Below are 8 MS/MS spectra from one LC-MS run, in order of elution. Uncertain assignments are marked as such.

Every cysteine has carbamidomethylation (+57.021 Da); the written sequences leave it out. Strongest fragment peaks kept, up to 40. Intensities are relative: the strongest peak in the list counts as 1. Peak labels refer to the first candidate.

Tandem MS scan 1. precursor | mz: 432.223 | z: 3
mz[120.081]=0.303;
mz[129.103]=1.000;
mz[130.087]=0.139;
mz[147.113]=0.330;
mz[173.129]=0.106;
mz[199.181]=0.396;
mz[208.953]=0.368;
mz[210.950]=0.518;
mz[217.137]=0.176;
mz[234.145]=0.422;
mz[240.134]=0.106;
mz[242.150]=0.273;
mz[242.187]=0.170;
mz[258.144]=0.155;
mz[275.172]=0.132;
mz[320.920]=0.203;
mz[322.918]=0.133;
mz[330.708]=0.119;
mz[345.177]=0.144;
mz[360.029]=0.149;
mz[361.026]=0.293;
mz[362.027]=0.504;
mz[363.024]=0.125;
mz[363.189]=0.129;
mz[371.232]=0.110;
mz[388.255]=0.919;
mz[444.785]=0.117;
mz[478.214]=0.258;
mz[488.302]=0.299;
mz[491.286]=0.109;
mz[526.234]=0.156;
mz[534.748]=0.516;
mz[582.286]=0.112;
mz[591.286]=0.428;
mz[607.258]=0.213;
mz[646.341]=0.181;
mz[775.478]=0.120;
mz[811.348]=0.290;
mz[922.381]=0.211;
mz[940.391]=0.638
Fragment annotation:
y1 147.113
y2 234.145
y3 363.189
y4 478.214
y5 607.258
y7 811.348
y8 940.391
y9(2+) 534.748
y10(2+) 591.286
y1-18 129.103
y1-17 130.087
y3-18 345.177
y8-18 922.381
y9-17(2+) 526.234
y10-18(2+) 582.286
a2 199.181
int KE-18 240.134
int LK 242.187
int KE 258.144
int LKE 371.232
Imm-F 120.081
Interpretation: LLKEGFEN[+0.9840]ESK (confidence 99%)
Modifications: deamidation on N8 | Formula: C57H91N13O21 | Taxon: Homo sapiens

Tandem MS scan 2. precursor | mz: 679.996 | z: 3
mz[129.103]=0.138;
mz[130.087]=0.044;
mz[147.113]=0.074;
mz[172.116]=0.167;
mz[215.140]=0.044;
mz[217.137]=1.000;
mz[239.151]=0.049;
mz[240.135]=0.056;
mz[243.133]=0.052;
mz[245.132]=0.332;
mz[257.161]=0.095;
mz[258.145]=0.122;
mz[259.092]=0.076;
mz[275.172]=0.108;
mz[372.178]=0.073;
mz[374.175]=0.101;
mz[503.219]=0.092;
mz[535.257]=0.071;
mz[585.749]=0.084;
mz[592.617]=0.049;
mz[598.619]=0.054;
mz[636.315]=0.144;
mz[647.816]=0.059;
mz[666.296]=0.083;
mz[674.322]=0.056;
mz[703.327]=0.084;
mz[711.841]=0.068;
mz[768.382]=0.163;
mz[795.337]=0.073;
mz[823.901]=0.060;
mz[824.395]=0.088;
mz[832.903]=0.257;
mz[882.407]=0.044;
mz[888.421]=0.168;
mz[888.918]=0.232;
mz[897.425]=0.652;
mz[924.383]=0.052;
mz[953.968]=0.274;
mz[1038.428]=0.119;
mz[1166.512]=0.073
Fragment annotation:
y1 147.113
y2 275.172
y4 535.257
y5 666.296
y6 795.337
y7 924.383
y8 1038.428
y9 1166.512
y10(2+) 647.816
y11(2+) 711.841
y12(2+) 768.382
y13(2+) 832.903
y14(2+) 897.425
y14(3+) 598.619
y15(2+) 953.968
y15(3+) 636.315
b2 245.132
b3 374.175
b4 503.219
b14(2+) 882.407
y1-18 129.103
y1-17 130.087
y2-18 257.161
y2-17 258.145
y11-17(2+) 703.327
y13-18(2+) 823.901
y13-17(2+) 824.395
y14-18(2+) 888.421
y14-17(2+) 888.918
a2 217.137
precursor-17(3+) 674.322
int LE-28 215.140
int LE 243.133
int EE 259.092
int LEE 372.178
Interpretation: MLEEIQKKNEEMMEQK (confidence 99%)
Modifications: none | Formula: C84H144N22O30S3 | Taxon: Homo sapiens

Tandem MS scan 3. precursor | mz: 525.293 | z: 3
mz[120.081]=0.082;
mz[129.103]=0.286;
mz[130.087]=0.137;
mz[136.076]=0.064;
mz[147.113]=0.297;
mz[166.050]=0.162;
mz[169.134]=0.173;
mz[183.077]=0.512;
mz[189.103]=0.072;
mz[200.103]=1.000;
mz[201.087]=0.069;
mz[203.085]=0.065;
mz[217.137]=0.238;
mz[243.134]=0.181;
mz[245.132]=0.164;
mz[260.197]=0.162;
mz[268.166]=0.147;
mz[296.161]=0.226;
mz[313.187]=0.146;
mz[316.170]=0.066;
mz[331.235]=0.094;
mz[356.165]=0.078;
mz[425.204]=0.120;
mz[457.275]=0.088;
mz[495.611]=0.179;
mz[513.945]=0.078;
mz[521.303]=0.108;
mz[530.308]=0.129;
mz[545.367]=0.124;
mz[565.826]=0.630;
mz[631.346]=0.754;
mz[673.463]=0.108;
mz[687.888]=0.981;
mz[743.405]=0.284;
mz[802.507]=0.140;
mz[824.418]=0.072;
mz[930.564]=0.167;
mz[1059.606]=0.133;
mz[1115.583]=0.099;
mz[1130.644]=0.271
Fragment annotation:
y1 147.113
y2 260.197
y3 331.235
y5 545.367
y6 673.463
y7 802.507
y8 930.564
y9 1059.606
y9(2+) 530.308
y10 1130.644
y10(2+) 565.826
y11(2+) 631.346
y12(2+) 687.888
b2 200.103
b3 313.187
y1-18 129.103
y1-17 130.087
y8-17(2+) 457.275
y9-18(2+) 521.303
y13-17(2+) 743.405
b2-17 183.077
b3-17 296.161
int AE 201.087
int MA 203.085
int LM-28 217.137
int LM 245.132
int LMA 316.170
Interpretation: AQLMAEQEKTLALK (confidence 99%)
Modifications: none | Formula: C68H120N18O22S | Taxon: Homo sapiens

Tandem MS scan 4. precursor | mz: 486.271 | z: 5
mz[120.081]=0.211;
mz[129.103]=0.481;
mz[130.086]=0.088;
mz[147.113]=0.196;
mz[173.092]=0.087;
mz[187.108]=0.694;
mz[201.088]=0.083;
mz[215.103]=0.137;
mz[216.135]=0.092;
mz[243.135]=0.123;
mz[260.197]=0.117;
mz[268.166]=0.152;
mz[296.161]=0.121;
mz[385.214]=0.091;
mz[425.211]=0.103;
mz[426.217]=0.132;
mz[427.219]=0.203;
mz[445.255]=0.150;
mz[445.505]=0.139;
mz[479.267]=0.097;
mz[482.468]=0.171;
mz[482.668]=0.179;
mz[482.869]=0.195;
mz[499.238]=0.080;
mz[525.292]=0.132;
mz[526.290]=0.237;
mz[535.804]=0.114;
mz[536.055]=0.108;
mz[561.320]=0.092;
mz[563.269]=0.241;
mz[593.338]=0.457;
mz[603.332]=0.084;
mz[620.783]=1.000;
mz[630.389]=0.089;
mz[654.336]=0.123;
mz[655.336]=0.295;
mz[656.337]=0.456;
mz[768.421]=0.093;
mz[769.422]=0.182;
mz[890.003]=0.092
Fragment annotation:
y1 147.113
y2 260.197
y5 630.389
y15(3+) 593.338
y1-18 129.103
y1-17 130.086
precursor-18(5+) 482.468
precursor-17(5+) 482.668
Imm-F 120.081
precursor-17(5+) isotope 482.869
Interpretation: QGTFSKPGGYRLFTQKLQELK isolated at M+1 (confidence 55%)

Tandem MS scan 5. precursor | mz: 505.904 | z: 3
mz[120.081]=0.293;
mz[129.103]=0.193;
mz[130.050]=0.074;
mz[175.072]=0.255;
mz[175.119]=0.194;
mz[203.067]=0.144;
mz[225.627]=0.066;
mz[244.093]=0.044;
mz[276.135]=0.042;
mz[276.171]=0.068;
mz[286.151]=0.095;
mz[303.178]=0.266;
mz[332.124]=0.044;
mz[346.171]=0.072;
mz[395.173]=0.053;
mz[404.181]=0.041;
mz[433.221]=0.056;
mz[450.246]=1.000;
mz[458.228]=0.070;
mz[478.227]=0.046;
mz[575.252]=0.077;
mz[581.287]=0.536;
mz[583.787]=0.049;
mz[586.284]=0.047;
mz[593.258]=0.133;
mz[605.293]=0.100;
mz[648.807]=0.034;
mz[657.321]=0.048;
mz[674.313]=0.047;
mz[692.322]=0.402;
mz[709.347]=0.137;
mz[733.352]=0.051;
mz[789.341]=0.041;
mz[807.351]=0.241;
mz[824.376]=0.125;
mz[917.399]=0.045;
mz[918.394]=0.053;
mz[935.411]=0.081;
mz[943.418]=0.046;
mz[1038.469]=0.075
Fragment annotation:
y1 175.119
y2 303.178
y3 450.246
y3(2+) 225.627
y4 581.287
y5 709.347
y6 824.376
y8 1038.469
y9(2+) 583.787
y10(2+) 657.321
b2 203.067
b4 478.227
b5 593.258
b6 692.322
b7 807.351
b7(2+) 404.181
b8 935.411
y2-17 286.151
y3-17 433.221
y10-17(2+) 648.807
b3-18 332.124
b5-18 575.252
b6-18 674.313
b7-18 789.341
b7-18(2+) 395.173
b8-18 917.399
b8-17 918.394
a2 175.072
int DQ 244.093
int FQ 276.135
int FK 276.171
int KDVD 458.228
Imm-F 120.081
Interpretation: N[+0.9840]SFKDVDQMFQR (confidence 99%)
Modifications: deamidation on N1 | Formula: C65H98N18O22S | Taxon: Homo sapiens

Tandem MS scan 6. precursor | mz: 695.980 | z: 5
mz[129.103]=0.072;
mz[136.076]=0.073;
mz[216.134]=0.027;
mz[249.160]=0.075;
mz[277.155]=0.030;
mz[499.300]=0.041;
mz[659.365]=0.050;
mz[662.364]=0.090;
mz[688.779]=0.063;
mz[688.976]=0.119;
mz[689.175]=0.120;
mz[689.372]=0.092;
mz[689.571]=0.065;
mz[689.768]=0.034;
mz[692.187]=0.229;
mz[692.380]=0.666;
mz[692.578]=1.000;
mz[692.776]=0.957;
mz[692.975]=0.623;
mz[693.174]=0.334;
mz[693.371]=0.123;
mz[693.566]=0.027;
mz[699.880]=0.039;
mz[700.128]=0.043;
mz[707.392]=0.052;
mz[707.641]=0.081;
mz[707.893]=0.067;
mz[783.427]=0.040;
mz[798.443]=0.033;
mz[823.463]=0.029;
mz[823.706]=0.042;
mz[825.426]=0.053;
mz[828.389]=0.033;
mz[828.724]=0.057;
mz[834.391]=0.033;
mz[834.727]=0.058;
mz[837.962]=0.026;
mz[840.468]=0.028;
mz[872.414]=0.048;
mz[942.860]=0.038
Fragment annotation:
y4 499.300
y5 662.364
y6 825.426
y12(2+) 783.427
y23(3+) 942.860
precursor-17(5+) 692.380
Imm-Y 136.076
precursor-17(5+) isotope 692.578
precursor-17(5+) 2nd isotope 692.776
precursor-17(5+) 3rd isotope 692.975
Interpretation: QGTFSKPGGYRLFTQKLQELKNKYYQVPR isolated at M+1 (confidence 50%)

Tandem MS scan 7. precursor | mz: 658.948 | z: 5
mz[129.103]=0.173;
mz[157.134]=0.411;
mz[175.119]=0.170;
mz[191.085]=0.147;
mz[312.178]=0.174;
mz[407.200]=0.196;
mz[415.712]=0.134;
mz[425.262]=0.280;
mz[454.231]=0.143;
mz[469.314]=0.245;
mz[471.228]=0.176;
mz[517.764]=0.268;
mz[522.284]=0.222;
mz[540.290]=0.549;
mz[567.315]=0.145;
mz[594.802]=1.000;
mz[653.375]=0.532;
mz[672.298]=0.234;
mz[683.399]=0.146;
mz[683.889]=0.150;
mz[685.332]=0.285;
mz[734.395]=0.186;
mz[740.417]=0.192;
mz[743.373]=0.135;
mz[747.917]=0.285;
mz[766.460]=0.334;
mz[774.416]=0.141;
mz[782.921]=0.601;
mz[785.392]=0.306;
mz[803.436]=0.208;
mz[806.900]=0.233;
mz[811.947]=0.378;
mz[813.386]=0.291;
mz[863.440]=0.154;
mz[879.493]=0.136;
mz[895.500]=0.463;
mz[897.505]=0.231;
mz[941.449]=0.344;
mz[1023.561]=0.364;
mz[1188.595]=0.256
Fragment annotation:
y1 175.119
y2 312.178
y3 425.262
y4 540.290
y5 653.375
y6 766.460
y7 895.500
y8 1023.561
y12(2+) 734.395
y13(2+) 782.921
y13(3+) 522.284
b6 685.332
b7 813.386
b7(2+) 407.200
b8 941.449
b8(2+) 471.228
b14(2+) 806.900
b15(2+) 863.440
a2 157.134
a7 785.392
int KVQL 469.314
Interpretation: AIAHYEQQMGQKVQLPTETLQELLDLHR isolated at M+1 (confidence 90%)
Modifications: none | Formula: C144H233N41O45S

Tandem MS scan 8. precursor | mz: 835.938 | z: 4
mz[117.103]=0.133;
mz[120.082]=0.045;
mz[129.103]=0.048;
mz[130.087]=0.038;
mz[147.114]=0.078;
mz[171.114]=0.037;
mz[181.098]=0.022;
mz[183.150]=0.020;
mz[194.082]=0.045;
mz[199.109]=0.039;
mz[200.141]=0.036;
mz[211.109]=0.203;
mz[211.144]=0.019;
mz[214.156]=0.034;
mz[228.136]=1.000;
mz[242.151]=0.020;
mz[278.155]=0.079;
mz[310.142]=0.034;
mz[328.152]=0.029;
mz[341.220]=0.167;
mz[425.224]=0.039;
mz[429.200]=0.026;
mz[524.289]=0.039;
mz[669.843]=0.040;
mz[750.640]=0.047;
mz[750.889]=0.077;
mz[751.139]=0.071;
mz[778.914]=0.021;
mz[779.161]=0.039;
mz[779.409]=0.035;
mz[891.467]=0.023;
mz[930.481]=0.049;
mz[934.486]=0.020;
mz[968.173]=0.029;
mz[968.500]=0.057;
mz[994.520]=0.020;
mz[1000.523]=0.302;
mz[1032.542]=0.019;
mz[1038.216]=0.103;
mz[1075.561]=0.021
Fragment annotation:
y1 147.114
y2 278.155
y3 425.224
y4 524.289
y11(2+) 669.843
y15(2+) 930.481
y22(3+) 891.467
y23(3+) 934.486
y24(3+) 968.173
y25(3+) 1000.523
y25(4+) 750.640
y26(3+) 1038.216
y26(4+) 778.914
b2 228.136
b3 341.220
y1-18 129.103
y1-17 130.087
b2-17 211.109
a2 200.141
int PT-28 171.114
int PT-18 181.098
int LP-28 183.150
int PT 199.109
int LP 211.144
int QL-28 214.156
int QL 242.151
int PTE-18 310.142
int PTE 328.152
int PTET 429.200
Imm-F 120.082
y25(4+) isotope 750.889
y25(4+) 2nd isotope 751.139
y26(4+) isotope 779.161
y26(4+) 2nd isotope 779.409
y24(3+) isotope 968.500
Interpretation: VQLPTETLQELLDLHRDSEREAIEVFMK isolated at M+1 (confidence 80%) or VQLPTETLQ[+0.9840]ELLDLHRDSEREAIEVFMK (confidence 10%)
Either deamidation, or the instrument picked a heavier isotope.
Taxon: Homo sapiens

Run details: Sample species: Homo sapiens. The sample was digested using trypsin. Fragmentation: HCD.